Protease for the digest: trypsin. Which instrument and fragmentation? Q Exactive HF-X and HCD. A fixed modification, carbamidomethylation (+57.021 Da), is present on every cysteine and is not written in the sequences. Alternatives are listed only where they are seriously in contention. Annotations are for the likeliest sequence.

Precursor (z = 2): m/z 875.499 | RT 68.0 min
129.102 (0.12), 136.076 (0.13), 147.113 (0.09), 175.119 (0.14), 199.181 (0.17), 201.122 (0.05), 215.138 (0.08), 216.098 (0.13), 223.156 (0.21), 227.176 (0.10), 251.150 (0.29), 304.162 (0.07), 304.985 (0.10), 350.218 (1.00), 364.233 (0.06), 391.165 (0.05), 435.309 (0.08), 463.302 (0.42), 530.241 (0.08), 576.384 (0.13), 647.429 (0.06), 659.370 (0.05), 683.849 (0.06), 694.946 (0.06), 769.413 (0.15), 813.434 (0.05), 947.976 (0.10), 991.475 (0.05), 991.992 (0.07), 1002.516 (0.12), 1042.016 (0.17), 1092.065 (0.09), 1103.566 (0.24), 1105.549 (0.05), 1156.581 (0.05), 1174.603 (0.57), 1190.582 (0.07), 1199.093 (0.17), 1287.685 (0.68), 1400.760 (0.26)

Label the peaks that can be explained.
| m/z | ion |
|---|---|
| 175.12 | y1 +R |
| 304.16 | y2 +E |
| 659.37 | y5 +LIE |
| 1002.52 | y8 +TNQ |
| 1103.57 | y9 +T |
| 1174.60 | y10 +A |
| 1287.69 | y11 +I |
| 1400.76 | y12 +I |
| 769.41 | y13++ +H |
| 350.22 | b3 +VLH |
| 463.30 | b4 +I |
| 576.38 | b5 +I |
| 647.43 | b6 +A |
| 1156.58 | y10-H2O |
| 435.31 | a4 |
| 199.18 | internal II-CO |
| 216.10 | internal TN |
| 223.16 | internal LH-CO |
| 227.18 | internal II |
| 251.15 | internal LH |
| 364.23 | internal LHI |

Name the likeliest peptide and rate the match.
  VLHIIATTNQLIEER: very strong

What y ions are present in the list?
y1, y2, y5, y8, y9, y10, y11, y12 and y13.

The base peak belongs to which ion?
m/z 350.218 is labelled b3, which refers to the first 3 residues (VLH), charge 1+.

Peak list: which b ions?
b3, b4, b5 and b6.